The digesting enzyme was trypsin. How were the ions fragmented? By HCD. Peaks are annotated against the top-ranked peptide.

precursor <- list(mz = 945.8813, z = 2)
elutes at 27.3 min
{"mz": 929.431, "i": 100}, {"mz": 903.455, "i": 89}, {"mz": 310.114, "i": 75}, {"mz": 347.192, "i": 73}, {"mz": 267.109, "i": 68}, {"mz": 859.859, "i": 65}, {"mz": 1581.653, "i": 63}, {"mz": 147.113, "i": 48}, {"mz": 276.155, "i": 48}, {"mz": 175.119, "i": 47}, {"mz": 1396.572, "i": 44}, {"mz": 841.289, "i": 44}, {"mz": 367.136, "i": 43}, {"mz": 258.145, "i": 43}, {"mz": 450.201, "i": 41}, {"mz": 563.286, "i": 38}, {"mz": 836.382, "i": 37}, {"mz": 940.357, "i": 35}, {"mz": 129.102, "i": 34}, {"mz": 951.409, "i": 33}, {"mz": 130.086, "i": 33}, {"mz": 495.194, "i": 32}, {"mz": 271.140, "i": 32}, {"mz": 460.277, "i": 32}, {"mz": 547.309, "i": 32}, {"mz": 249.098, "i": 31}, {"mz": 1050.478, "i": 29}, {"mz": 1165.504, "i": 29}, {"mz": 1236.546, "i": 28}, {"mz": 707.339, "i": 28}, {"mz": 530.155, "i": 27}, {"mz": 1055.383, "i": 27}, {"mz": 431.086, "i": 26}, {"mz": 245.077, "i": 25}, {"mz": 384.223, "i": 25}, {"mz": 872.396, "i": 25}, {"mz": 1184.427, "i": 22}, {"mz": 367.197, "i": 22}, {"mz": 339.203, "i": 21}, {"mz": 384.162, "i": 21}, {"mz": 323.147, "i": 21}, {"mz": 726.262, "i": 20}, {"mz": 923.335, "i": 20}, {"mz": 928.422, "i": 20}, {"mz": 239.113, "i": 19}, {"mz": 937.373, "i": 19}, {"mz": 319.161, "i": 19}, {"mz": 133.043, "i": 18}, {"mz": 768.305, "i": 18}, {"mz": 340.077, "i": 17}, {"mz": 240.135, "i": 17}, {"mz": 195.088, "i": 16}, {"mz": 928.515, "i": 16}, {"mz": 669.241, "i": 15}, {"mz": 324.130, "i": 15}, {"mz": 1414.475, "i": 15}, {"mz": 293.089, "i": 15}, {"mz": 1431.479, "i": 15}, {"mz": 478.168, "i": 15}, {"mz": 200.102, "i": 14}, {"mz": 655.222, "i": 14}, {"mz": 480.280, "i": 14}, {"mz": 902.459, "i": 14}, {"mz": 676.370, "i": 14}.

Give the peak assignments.
y1-H2O at 129.102; y1-NH3 at 130.086; immonium C(cam) at 133.043; y1 at 147.113; internal HG at 195.088; internal DE at 245.077; y2-H2O at 258.145; y2 at 276.155; b2 at 310.114; internal HGQ at 323.147; y3 at 347.192; b3 at 367.136; y4 at 460.277; b4-NH3 at 478.168; b4 at 495.194; y5 at 547.309; b5 at 655.222; y6 at 707.339; b6 at 726.262; y7 at 836.382; b7 at 841.289; y15²⁺ at 859.859; b8-NH3 at 923.335; precursor-NH3²⁺ at 937.373; b8 at 940.357; y8 at 951.409; y9 at 1050.478; b9 at 1055.383; y10 at 1165.504; b10 at 1184.427; y11 at 1236.546; y12 at 1396.572; b12-NH3 at 1414.475; b12 at 1431.479; y14 at 1581.653

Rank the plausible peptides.
[Carbamyl]-EHGQC[Carbamidomethyl]ADVDEC[Carbamidomethyl]SLAEK
Confidence: 0.99
Also possible: none close

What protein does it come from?
Protein disulfide isomerase CRELD2 (CRELD2, Q6UXH1), residues 284 to 299.